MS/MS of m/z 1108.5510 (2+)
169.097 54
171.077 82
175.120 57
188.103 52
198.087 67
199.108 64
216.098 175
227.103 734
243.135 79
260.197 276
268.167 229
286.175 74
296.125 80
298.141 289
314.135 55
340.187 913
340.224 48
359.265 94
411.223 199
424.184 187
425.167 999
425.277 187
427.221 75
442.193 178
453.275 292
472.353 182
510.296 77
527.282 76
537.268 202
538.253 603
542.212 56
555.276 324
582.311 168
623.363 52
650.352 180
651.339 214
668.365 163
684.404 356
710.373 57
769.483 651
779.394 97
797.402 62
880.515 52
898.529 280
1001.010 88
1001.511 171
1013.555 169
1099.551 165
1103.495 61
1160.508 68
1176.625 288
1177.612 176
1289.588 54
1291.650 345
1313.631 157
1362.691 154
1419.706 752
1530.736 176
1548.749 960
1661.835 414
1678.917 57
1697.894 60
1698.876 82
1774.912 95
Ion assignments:
  260.197 y2 +IK
  359.265 y3 +V
  472.353 y4 +L
  769.483 y7 +PAE
  898.529 y8 +E
  1013.555 y9 +D
  1176.625 y10 +Y
  1291.650 y11 +D
  1362.691 y12 +A
  1419.706 y13 +G
  1548.749 y14 +E
  1661.835 y15 +I
  1774.912 y16 +L
  1001.010 y18²⁺ +PE
  216.098 b2 +QS
  442.193 b4 +PE
  555.276 b5 +L
  668.365 b6 +I
  797.402 b7 +E
  880.515 y8-H2O
  1530.736 y14-H2O
  198.087 b2-H2O
  296.125 b3-NH3
  424.184 b4-H2O
  425.167 b4-NH3
  537.268 b5-H2O
  538.253 b5-NH3
  650.352 b6-H2O
  651.339 b6-NH3
  779.394 b7-H2O
  188.103 a2
  527.282 a5
  1099.551 precursor-H2O²⁺
  169.097 PA internal
  199.108 PE-CO internal
  227.103 PE internal
  243.135 EL internal
  298.141 EPA internal
  314.135 SPE internal
  340.187 PEL internal
  411.223 PAEL internal
  427.221 SPEL internal
  453.275 PELI internal
  510.296 PAELV internal
  582.311 PELIE internal
  1001.511 y18²⁺ M+1
Interpretation: QSPELIEGADYDEPAELVIK, probability 99%
Calculated monoisotopic mass: 2215.0896 Da; Matched intensity: 86%; Protein match: Glutamate synthase (NADPH) small subunit (Pden_0490, A1AZA8); Species: Paracoccus denitrificans; Observed mass: 2215.087 Da; Order not fixed by the main ion series: Q1-S2, P3-E4, P14-E16, I19-K20

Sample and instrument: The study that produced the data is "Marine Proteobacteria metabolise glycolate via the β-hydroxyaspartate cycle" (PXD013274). Sample species: Paracoccus denitrificans PD1222. Recorded for this sample: strain: PD1222; material: cells; time: mid-exponential phase; extract: SDS lysate, tryptic peptides (SP3). Proteins were cut into peptides with trypsin. Tandem mass spectra were obtained on Q Exactive.